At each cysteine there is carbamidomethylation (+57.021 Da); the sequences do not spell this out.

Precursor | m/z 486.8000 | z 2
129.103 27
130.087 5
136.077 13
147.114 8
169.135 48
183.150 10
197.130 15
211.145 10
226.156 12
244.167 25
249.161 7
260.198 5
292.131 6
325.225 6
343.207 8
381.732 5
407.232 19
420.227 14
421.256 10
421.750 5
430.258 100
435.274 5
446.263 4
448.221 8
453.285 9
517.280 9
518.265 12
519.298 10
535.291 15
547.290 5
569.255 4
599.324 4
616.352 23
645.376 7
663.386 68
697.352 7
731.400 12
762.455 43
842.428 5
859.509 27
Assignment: IPVKQYPK (very high, 99%)
PTMs: none; Chemical formula: C47H77N11O11; Error: +5.2 ppm; Intensity explained: 85%; Cleavages seen: 7 of 7; Neutral mass: 971.585 Da; Order not fixed by the main ion series: none
Peak identities:
m/z 147.114: y1 +K
m/z 244.167: y2 +P
m/z 407.232: y3 +Y
m/z 535.291: y4 +Q
m/z 663.386: y5 +K
m/z 762.455: y6 +V
m/z 381.732: y6^2
m/z 859.509: y7 +P
m/z 430.258: y7^2
m/z 211.145: b2 +IP
m/z 129.103: y1-H2O
m/z 130.087: y1-NH3
m/z 226.156: y2-H2O
m/z 517.280: y4-H2O
m/z 518.265: y4-NH3
m/z 183.150: a2
m/z 169.135: int(PV-CO)
m/z 197.130: int(PV)
m/z 292.131: int(QY)
m/z 325.225: int(PVK)
m/z 420.227: int(KQY)
m/z 453.285: int(PVKQ)
m/z 519.298: int(VKQY)
m/z 616.352: int(PVKQY)
m/z 136.077: immonium Y

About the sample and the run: The sample is from Homo sapiens. Ions fragmented via HCD.